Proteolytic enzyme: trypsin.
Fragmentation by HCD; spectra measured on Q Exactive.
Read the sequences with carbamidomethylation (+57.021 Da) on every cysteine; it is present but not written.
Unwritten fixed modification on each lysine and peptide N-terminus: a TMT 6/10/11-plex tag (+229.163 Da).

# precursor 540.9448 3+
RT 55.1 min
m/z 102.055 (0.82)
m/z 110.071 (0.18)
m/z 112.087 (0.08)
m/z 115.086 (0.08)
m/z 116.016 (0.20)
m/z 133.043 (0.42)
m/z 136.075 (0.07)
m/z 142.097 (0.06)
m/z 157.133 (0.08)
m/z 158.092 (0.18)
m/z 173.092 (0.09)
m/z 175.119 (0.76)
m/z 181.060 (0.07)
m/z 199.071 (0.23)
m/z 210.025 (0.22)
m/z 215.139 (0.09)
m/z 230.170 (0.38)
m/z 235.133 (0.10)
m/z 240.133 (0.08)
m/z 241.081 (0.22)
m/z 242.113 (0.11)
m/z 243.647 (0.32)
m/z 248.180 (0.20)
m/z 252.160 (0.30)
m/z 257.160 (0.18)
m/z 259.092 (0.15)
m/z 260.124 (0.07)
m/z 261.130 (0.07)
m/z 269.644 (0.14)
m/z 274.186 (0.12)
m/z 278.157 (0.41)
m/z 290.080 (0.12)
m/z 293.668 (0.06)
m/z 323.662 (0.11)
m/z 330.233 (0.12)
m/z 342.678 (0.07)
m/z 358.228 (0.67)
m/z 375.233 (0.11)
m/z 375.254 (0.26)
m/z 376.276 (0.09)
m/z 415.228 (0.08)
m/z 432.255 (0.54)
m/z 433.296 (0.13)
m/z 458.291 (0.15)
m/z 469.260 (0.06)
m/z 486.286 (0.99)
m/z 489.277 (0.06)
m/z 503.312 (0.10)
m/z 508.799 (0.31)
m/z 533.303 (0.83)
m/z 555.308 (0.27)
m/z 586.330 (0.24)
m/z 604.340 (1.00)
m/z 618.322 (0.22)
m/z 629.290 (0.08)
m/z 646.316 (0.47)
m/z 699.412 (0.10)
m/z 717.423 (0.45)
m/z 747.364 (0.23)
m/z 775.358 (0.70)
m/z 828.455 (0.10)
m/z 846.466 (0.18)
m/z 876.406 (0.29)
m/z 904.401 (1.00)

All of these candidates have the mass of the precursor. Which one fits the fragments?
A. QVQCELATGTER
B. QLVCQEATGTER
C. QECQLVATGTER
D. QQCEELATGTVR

Choice D (QQCEELATGTVR).

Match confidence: 99%
Explained peaks: 175.12: y1+, 274.19: y2+, 375.23: y3+, 432.26: y4+, 533.30: y5+, 604.34: y6+, 717.42: y7+, 846.47: y8+, 358.23: b1+, 486.29: b2+, 646.32: b3+, 775.36: b4+, 904.40: b5+, 158.09: y1-NH3+, 257.16: y2-NH3+, 415.23: y4-NH3+, 586.33: y6-H2O+, 293.67: y6-H2O++, 699.41: y7-H2O+, 828.46: y8-H2O+, 469.26: b2-NH3+, 629.29: b3-NH3+, 330.23: a1+, 458.29: a2+, 618.32: a3+, 747.36: a4+, 876.41: a5+, 173.09: int. AT, 241.08: int. EE-H2O, 242.11: int. TGT-H2O, 259.09: int. EE, 260.12: int. TGT, 290.08: int. CE, 102.06: immonium E, 112.09: immonium R-NH3, 133.04: immonium C(cam), 230.17: intact tag